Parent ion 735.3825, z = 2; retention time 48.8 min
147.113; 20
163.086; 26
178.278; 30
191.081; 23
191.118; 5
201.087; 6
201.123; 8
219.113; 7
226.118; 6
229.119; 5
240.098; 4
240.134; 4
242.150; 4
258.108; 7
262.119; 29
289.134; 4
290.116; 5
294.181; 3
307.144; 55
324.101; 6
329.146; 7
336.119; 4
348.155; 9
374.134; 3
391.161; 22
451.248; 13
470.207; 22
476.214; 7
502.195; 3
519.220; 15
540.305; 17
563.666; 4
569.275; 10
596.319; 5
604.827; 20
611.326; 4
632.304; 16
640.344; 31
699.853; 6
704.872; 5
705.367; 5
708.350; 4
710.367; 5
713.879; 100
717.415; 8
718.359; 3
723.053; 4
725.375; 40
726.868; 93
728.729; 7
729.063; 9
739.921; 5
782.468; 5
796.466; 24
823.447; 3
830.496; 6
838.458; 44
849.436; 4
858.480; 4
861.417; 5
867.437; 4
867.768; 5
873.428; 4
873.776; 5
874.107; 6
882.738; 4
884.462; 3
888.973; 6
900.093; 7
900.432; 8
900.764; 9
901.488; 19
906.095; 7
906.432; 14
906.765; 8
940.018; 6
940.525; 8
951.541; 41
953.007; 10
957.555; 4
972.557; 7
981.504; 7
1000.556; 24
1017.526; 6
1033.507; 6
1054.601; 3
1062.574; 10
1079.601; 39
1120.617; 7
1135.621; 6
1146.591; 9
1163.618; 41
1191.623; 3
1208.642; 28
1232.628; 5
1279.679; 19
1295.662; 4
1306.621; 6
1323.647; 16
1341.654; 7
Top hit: [+43.0058]-FAEQLIRVYC[+57.0215]K
Confidence: 0.90
Other possibilities: none found
PTMs: carbamylation on the N-terminus and carbamidomethylation on C10 | Calculated monoisotopic mass: 1468.7497 Da | Explained intensity: 64% | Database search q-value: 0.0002
Fragment assignments: 147.113 y1, 307.144 y2, 470.207 y3, 569.275 y4, 725.375 y5, 838.458 y6, 951.541 y7, 1079.601 y8, 540.305 y8++, 1208.642 y9, 604.827 y9++, 1279.679 y10, 640.344 y10++, 191.081 b1, 262.119 b2, 391.161 b3, 519.220 b4, 632.304 b5, 901.488 b7, 451.248 b7++, 1000.556 b8, 1163.618 b9, 1323.647 b10, 289.134 y2-H2O, 290.116 y2-NH3, 708.350 y5-NH3, 1062.574 y8-NH3, 1191.623 y9-NH3, 596.319 y9-NH3++, 502.195 b4-NH3, 884.462 b7-NH3, 1146.591 b9-NH3, 1306.621 b10-NH3, 163.086 a1, 972.557 a8, 1135.621 a9, 1295.662 a10, 726.868 parent-NH3++, 201.087 internal-AE, 240.098 internal-EQ-H2O, 242.150 internal-QL, 258.108 internal-EQ, 324.101 internal-YC[+57.0215], 329.146 internal-AEQ

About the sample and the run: Species listed for the study: Homo sapiens and Mus musculus. Sample conditions: genotype: JMJD5 wild type. Cleaved with trypsin. Data were collected with HCD fragmentation on Orbitrap Fusion Lumos.